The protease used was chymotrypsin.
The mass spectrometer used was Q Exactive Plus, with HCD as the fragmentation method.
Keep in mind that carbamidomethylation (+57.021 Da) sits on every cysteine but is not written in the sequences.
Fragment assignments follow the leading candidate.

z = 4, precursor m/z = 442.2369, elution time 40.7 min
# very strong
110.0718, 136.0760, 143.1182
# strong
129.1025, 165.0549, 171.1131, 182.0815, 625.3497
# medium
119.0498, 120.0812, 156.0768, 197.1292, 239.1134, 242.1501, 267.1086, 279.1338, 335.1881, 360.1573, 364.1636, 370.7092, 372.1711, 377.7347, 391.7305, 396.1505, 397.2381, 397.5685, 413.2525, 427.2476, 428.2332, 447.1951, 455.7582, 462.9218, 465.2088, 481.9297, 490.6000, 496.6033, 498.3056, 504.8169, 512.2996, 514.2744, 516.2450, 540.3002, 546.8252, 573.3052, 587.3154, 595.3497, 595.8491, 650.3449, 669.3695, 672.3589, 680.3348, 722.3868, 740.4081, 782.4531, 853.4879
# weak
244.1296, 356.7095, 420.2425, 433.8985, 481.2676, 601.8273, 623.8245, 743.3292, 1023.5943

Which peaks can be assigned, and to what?
182.0815: y1
279.1338: y2
743.3292: y6
372.1711: y6++
171.1131: b2
242.1501: b3
420.2425: b8++
455.7582: b9++
1023.5943: b10
512.2996: b10++
625.3497: b12++
462.9218: b13+++
496.6033: b14+++
143.1182: a2
239.1134: int HT
267.1086: int EH
364.1636: int PEH
465.2088: int PEHT
669.3695: int PKRSEA
110.0718: immonium H
136.0760: immonium Y

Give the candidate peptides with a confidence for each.
GLAPKRSEALPEHTPY
Certainty: secure

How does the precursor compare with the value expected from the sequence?
Theoretical m/z 442.2362; mass error +1.5 ppm.